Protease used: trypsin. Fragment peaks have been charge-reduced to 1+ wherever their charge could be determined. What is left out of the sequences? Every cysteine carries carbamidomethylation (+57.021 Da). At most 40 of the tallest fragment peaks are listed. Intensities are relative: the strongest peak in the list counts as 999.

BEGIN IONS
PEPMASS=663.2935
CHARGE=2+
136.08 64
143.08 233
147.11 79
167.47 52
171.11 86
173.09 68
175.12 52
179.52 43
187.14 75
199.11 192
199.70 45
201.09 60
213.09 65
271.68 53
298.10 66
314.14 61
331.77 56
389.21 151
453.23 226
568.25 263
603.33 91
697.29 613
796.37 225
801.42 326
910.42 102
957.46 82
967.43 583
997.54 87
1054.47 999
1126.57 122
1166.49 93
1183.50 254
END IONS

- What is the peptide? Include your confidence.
    AAESGNVEDFMR | 0.99

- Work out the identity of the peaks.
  [(175.12, "y1"), (453.23, "y3"), (568.25, "y4"), (697.29, "y5"), (796.37, "y6"), (910.42, "y7"), (967.43, "y8"), (1054.47, "y9"), (1183.50, "y10"), (143.08, "b2"), (1166.49, "y10-17"), (173.09, "AE-28 internal"), (201.09, "AE internal")]

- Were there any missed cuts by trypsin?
  None present.

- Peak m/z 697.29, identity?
  Peak m/z 697.29 -> y5: the last 5 residues (EDFMR), charge 1+.